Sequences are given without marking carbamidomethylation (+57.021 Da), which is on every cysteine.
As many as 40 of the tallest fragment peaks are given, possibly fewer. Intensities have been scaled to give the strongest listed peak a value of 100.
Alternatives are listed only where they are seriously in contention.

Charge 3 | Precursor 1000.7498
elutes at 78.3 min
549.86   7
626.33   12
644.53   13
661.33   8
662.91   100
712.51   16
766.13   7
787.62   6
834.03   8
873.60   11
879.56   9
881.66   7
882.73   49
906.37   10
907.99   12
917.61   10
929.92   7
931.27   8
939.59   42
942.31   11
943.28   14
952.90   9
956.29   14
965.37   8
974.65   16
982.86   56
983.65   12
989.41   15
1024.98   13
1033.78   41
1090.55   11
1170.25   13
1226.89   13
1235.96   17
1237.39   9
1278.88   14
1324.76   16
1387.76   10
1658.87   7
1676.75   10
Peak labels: 942.31 y8, 549.86 y10++ +GV, 1324.76 y12 +PE, 662.91 y12++, 712.51 y13++ +V, 834.03 y15++ +DQ, 882.73 y16++ +P, 939.59 y17++ +N, 1033.78 y19++ +GM, 1170.25 y21++ +CL, 1235.96 y22++ +M, 1278.88 y23++ +S, 1387.76 y25++ +GC, 1237.39 b11, 1676.75 b15, 873.60 y16-H2O++
Candidate: EPGCSMCLGMNPDQVPEGVHCASTSNR[+10.0083] (confidence 90%)
Modifications: a heavy SILAC label on R27
Chemical formula: C111[13C]6H188N34[15N]4O44S5
Calculated monoisotopic mass: 2999.2328 Da
Error: -1.7 ppm
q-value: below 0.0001
Organism: Staphylococcus aureus

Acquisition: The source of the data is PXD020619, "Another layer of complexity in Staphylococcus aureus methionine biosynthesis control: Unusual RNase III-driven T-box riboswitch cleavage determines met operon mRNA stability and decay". The biological material was derived from Staphylococcus aureus subsp. aureus str. Newman. enzyme=trypsin. The data were collected using CID fragmentation. Low-resolution MS/MS; allow 0.5 m/z on fragment masses.